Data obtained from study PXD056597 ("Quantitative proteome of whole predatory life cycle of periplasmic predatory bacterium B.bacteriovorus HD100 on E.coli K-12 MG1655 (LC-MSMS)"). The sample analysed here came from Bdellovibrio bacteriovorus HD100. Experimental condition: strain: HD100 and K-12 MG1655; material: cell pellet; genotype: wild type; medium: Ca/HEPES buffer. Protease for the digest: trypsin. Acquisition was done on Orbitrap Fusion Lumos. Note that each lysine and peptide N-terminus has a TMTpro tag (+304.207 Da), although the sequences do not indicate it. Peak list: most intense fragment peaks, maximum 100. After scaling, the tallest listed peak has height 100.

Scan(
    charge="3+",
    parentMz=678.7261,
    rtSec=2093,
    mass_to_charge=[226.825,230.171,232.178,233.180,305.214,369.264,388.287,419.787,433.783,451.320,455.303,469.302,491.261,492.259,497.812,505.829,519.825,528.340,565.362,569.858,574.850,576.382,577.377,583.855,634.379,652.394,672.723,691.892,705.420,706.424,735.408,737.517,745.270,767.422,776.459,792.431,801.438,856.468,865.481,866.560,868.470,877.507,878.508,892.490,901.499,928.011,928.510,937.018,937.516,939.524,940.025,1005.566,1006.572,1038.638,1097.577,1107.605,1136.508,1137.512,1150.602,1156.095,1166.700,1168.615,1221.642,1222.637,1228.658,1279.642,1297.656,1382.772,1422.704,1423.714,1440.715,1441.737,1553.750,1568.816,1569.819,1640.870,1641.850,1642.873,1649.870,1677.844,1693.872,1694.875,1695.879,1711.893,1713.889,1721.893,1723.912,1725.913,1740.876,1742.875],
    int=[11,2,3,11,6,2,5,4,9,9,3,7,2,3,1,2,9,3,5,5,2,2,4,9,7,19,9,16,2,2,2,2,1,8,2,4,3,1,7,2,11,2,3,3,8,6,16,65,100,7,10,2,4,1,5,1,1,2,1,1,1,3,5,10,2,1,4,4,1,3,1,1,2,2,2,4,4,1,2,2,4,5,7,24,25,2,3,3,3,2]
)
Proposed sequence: KEATQTDSNK (confidence 0.99)
Formula: C68[13C]21H151N17[15N]6O29; Calculated mass: 2033.1575 Da; Precursor mass error: -0.5 ppm; Cleavages seen: 9 of 9; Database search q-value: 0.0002; From protein: Uncharacterized protein (Bd3702, Q6MH56); Stretches of unproven order: none
Fragment ions: 451.320 y1, 565.362 y2, 652.394 y3, 767.422 y4, 868.470 y5, 1097.577 y7, 1168.615 y8, 1297.656 y9, 737.517 b1, 369.264 b1^2, 866.560 b2, 433.783 b2^2, 469.302 b3^2, 1038.638 b4, 519.825 b4^2, 1166.700 b5, 583.855 b5^2, 634.379 b6^2, 1382.772 b7, 691.892 b7^2, 735.408 b8^2, 792.431 b9^2, 1150.602 y8-H2O, 1279.642 y9-H2O, 574.850 b5-H2O^2, 672.723 p-H2O^3, 305.214 tag ion